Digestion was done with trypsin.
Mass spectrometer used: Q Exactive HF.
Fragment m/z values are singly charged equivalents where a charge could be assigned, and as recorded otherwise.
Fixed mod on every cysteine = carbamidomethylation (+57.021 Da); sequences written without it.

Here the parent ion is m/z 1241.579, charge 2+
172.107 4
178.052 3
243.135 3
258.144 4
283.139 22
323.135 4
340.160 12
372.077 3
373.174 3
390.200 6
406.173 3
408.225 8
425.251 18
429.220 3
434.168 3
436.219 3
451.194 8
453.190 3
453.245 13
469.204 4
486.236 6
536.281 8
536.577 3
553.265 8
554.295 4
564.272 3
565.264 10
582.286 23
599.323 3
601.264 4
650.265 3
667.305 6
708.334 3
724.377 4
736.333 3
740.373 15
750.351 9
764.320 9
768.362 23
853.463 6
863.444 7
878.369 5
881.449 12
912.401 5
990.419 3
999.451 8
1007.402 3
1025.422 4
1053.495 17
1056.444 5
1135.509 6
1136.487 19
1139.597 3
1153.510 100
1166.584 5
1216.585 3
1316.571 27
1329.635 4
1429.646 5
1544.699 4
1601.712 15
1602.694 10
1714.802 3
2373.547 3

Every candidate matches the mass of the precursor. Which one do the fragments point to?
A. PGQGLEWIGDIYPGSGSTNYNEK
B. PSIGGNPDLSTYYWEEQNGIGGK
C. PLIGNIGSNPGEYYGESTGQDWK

A, namely PGQGLEWIGDIYPGSGSTNYNEK. The matched b and y ions number 21 for A, 1 for B and 0 for C.

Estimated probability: 99%
Peak annotations: 390.20 (y3) | 553.27 (y4) | 667.31 (y5) | 912.40 (y8) | 999.45 (y9) | 1056.44 (y10) | 1153.51 (y11) | 1316.57 (y12) | 1429.65 (y13) | 1544.70 (y14) | 1601.71 (y15) | 283.14 (b3) | 340.16 (b4) | 453.25 (b5) | 582.29 (b6) | 768.36 (b7) | 881.45 (b8) | 1053.50 (b10) | 1166.58 (b11) | 1329.64 (b12) | 1714.80 (b17) | 258.14 (y2-H2O) | 373.17 (y3-NH3) | 650.27 (y5-NH3) | 1135.51 (y11-H2O) | 1136.49 (y11-NH3) | 764.32 (y14-NH3++) | 323.14 (b4-NH3) | 436.22 (b5-NH3) | 564.27 (b6-H2O) | 565.26 (b6-NH3) | 750.35 (b7-H2O) | 863.44 (b8-H2O) | 425.25 (a5) | 554.30 (a6) | 740.37 (a7) | 243.14 (internal LE) | 486.24 (internal GLEW)